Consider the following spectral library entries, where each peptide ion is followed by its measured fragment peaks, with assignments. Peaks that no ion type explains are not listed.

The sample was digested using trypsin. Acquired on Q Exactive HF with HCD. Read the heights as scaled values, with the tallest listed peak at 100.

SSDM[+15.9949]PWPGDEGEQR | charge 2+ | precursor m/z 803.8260
158.09 <6> y1-17
175.12 <4> y1
256.14 <12> int. PW-28
263.07 <6> int. DM[+15.9949]
272.09 <8> b3-18
284.14 <12> int. PW
290.10 <23> b3
303.18 <7> y2
350.10 <4> int. SDM[+15.9949]
419.12 <4> b4-18
437.13 <11> b4
470.19 <4> b5-64
489.24 <6> y4
534.19 <4> b5
618.28 <15> y5
656.27 <7> b6-64
720.26 <3> b6
771.83 <12> prec-64^2
790.33 <5> y7
870.36 <3> y8-17
887.39 <100> y8
1073.46 <6> y9
1170.52 <42> y10
Chance of being right: 0.99

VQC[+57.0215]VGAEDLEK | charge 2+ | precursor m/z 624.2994
101.07 <4> imm(Q)
102.06 <3> imm(E)
129.07 <9> int. GA
129.10 <10> y1-18
130.09 <10> y1-17
133.04 <12> imm(C(cam))
147.11 <18> y1
200.14 <9> a2
211.11 <43> b2-17
228.13 <83> b2
232.11 <27> int. C[+57.0215]V-28
258.14 <10> y2-18
260.11 <11> int. C[+57.0215]V
276.15 <16> y2
289.10 <4> int. QC[+57.0215]
316.11 <4> int. AED
317.13 <8> int. C[+57.0215]VG
357.18 <3> int. VGAE
360.17 <5> a3
371.14 <11> b3-17
373.13 <12> int. GAED
388.16 <40> b3
389.24 <20> y3
504.26 <22> y4
565.76 <25> y10-18^2
633.31 <13> y5
704.34 <12> y6
743.35 <4> y7-18
761.37 <100> y7
860.43 <47> y8
1002.45 <6> y9-18
1003.44 <11> y9-17
1020.46 <89> y9
1131.50 <15> y10-17
Chance of being right: 0.99

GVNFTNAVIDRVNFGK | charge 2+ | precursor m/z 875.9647
120.08 <23> imm(F)
129.10 <78> a2
130.09 <12> y1-17
147.11 <18> y1
157.10 <30> b2
204.13 <44> y2
234.12 <37> int. NF-28
249.12 <7> int. FT
262.12 <28> int. NF
271.14 <99> b3
345.15 <11> int. NFT-18
351.20 <37> y3
363.17 <10> int. NFT
390.21 <22> a4
418.21 <19> b4
465.24 <20> y4
502.23 <8> b5-17
519.26 <14> b5
564.31 <8> y5
616.27 <6> b6-17
616.84 <7> y11^2
667.36 <17> y12^2
687.31 <16> b7-17
704.33 <13> b7
720.41 <42> y6
732.39 <8> y13-17^2
740.90 <23> y13^2
789.41 <16> y14-17^2
797.92 <26> y14^2
803.40 <7> b8
818.42 <8> y7-17
835.44 <45> y7
866.95 <11> prec-18^2
867.45 <30> prec-17^2
931.50 <14> y8-17
948.52 <93> y8
1030.57 <11> y9-17
1047.59 <84> y9
1101.60 <8> y10-17
1118.63 <65> y10
1187.61 <15> b11
1214.66 <8> y11-18
1215.65 <19> y11-17
1232.67 <100> y11
1258.68 <7> a12
1286.68 <9> b12
1316.69 <14> y12-17
1333.72 <84> y12
1400.72 <13> b13
1480.78 <22> y13
1519.79 <7> a14
1547.79 <9> b14
Chance of being right: 0.99

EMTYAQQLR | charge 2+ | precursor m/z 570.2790
101.07 <2> imm(Q)
102.06 <4> a1
104.05 <3> imm(M)
136.08 <58> imm(Y)
158.09 <4> y1-17
175.12 <22> y1
200.10 <2> int. AQ
207.11 <4> int. YA-28
233.09 <42> a2
235.11 <2> int. YA
237.12 <30> int. TY-28
243.08 <10> b2-18
247.11 <2> int. TY-18
257.12 <2> int. QQ
261.09 <11> b2
265.12 <6> int. TY
271.18 <3> y2-17
288.20 <11> y2
328.16 <4> int. AQQ
336.15 <2> int. TYA
344.13 <17> b3-18
362.14 <4> b3
389.71 <2> y6^2
398.25 <1> y3-18
399.23 <4> y3-17
416.26 <19> y3
431.23 <2> y7-18^2
507.19 <4> b4-18
526.31 <3> y4-18
527.29 <7> y4-17
544.32 <40> y4
578.23 <2> b5-18
598.33 <8> y5-17
615.36 <100> y5
761.39 <3> y6-17
778.42 <57> y6
861.46 <2> y7-18
862.44 <3> y7-17
879.47 <69> y7
1010.51 <2> y8
Chance of being right: 0.99

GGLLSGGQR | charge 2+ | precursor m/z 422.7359
101.07 <2> imm(Q)
115.05 <2> b2
158.09 <4> y1-17
173.13 <3> int. LS-28
175.12 <16> y1
183.11 <5> int. LS-18
200.14 <8> a3
201.12 <3> int. LS
202.08 <2> int. SGG
228.13 <22> b3
286.15 <2> y2-17
315.17 <2> int. LSGG
343.17 <2> y3-17
360.20 <4> y3
400.19 <3> y4-17
417.22 <31> y4
486.24 <3> y5-18
487.23 <4> y5-17
504.25 <100> y5
599.33 <4> y6-18
600.31 <2> y6-17
617.34 <44> y6
Chance of being right: 0.99